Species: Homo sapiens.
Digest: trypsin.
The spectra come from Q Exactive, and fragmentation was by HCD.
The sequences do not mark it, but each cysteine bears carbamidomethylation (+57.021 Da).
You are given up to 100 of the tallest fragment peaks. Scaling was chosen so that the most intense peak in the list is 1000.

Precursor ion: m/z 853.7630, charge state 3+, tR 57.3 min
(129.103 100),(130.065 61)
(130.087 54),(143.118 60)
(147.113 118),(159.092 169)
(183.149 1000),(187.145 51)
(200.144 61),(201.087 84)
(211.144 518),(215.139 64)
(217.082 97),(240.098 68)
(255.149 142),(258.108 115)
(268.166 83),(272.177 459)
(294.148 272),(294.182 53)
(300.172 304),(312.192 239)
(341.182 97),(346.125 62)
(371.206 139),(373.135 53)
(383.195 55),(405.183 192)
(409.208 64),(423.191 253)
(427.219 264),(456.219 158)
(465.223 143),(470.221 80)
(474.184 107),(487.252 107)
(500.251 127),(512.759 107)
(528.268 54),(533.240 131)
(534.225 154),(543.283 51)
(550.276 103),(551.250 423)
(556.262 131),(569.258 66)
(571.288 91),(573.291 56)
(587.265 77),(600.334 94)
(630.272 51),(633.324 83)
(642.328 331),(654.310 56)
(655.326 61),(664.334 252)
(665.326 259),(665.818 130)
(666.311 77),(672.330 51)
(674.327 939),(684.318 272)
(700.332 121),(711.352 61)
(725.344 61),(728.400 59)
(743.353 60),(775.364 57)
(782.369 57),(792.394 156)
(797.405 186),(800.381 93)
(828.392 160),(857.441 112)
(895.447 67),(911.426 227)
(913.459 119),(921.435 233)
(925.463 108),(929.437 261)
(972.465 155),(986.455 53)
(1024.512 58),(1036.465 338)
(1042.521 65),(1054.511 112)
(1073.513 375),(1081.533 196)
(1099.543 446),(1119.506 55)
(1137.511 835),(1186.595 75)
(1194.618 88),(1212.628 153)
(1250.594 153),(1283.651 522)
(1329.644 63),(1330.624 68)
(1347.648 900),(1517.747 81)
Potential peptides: {"WLAEAEQTLGLPITDEQIQEM[Oxidation]K": 0.98}
Mods: oxidation on M21
Monoisotopic mass: 2558.2574 Da
Error: +3.8 ppm
Bonds covered: 20 of 21
Precursor neutral mass: 2558.267 Da
Stretches of unproven order: W1-L2
Labelled peaks:
internal-LP-CO	183.15
y_11++	674.33
y_11	1347.65
y_9	1137.51
y_11-CH4SO	1283.65
internal-LP	211.14
a_2	272.18
b_10	1099.54
y_4	551.25
y_9-CH4SO	1073.51
y_8	1036.47
y_11-CH4SO++	642.33
b_2	300.17
y_2	294.15
internal-PITDEQ	684.32
internal-PITD	427.22
b_8	929.44
y_11-H2O++	665.33
y_3	423.19
y_5	664.33
internal-PIT	312.19
y_7	921.44
b_8-H2O	911.43
b_10-H2O	1081.53
y_3-H2O	405.18
immonium W	159.09
b_7	828.39
y_6	792.39
y_8-CH4SO	972.47
y_4-NH3	534.23
y_10	1250.59
b_11	1212.63
b_3	371.21
internal-PITDE	556.26
y_4-H2O	533.24
y_11-NH3++	665.82
b_4	500.25
b_6	700.33
y_1	147.11
internal-EQ	258.11
y_15-H2O++	857.44
y_4-CH4SO	487.25
internal-TDEQ	474.18
y_1-H2O	129.10
internal-TD	217.08
y_5-CH4SO	600.33
b_5	571.29
b_11-H2O	1194.62
internal-AE	201.09
internal-GLP	268.17
y_13	1517.75
y_10-CH4SO	1186.60
internal-EQ-H2O	240.10
y_11-NH3	1330.62
y_9++	569.26
b_9	1042.52
internal-TL	215.14
y_11-H2O	1329.64
internal-TDE	346.13
b_9-H2O	1024.51
y_6-NH3	775.36
y_9-H2O	1119.51
y_1-NH3	130.09
internal-PIT-H2O	294.18
internal-DEQ	373.14
internal-TL-CO	187.15